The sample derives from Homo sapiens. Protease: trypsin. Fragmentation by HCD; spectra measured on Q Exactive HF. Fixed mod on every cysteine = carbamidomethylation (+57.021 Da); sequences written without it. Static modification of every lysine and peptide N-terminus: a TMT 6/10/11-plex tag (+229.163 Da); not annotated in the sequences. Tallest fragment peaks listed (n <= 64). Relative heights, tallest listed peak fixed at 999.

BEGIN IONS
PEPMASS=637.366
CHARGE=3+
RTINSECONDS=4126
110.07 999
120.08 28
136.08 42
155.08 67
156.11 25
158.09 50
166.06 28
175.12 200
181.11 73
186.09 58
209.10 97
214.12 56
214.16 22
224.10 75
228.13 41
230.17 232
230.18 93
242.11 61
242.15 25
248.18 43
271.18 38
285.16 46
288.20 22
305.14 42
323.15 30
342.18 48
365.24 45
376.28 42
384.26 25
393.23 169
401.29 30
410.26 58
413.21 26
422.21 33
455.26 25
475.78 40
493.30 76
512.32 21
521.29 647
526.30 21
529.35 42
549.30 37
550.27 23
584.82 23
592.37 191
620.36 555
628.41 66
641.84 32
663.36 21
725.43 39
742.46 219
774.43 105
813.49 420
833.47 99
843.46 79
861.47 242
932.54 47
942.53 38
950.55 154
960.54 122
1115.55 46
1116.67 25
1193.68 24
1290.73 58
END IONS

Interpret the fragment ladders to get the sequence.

The neutral mass calculated from the precursor m/z 637.366 and charge 3+ is 1909.076 Da.

y-ion series, C-terminus onward, starting at 19.018 (water plus a proton):
y1 175.12: +156.10 = R
y2 288.20: +113.08 = L/I
y3 401.29: +113.09 = L/I
y4 529.35: +128.06 = Q
y5 628.41: +99.06 = V
y6 742.46: +114.05 = N
y7 813.49: +71.03 = A
y8 950.55: +137.06 = H
y? 1193.68: +243.13 = a gap that may be R + S (this step gives no order)
y? 1290.73: +97.05 = P
Beyond the last y ion, up to the whole peptide (MH+): 619.35 = an unresolved gap

b ladder, read from the N-terminal end, beginning with a proton (1.007):
b1 393.23: +392.22 = Y with the terminal +229.16
b2 521.29: +128.06 = Q
b3 620.36: +99.07 = V
b5 774.43: +154.07 = a gap that may be G + P (this step gives no order)
b6 861.47: +87.04 = S
b7 960.54: +99.07 = V

From b 774.43, y 1193.68 and the neutral mass: 57.02 = G

The peptide assignment is YQVPGSVHANVQLLR, for which the calculated mass is 1909.074 Da. The masses do not tell L from I, so that choice is not read from the ladders.

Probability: 0.99
Explained peaks:
110.07 immonium H
136.08 immonium Y
155.08 int PG
158.09 y1-NH3
175.12 y1
181.11 int HA-CO
186.09 int AN
209.10 int HA
214.12 int NV
214.16 int QL-CO
224.10 int PGS-H2O
228.13 int QV
230.17 cleaved tag
242.11 int PGS
242.15 int QL
271.18 y2-NH3
285.16 int ANV
288.20 y2
323.15 int HAN
342.18 int NVQ
365.24 a1
384.26 y3-NH3
393.23 b1
401.29 y3
413.21 int ANVQ
422.21 int VHAN
455.26 int NVQL
475.78 y8²⁺
493.30 a2
512.32 y4-NH3
521.29 b2
529.35 y4
549.30 b8²⁺
584.82 b9²⁺
592.37 a3
620.36 b3
628.41 y5
641.84 b10²⁺
725.43 y6-NH3
742.46 y6
774.43 b5
813.49 y7
833.47 a6
843.46 b6-H2O
861.47 b6
932.54 a7
942.53 b7-H2O
950.55 y8
960.54 b7
1193.68 y11
1290.73 y12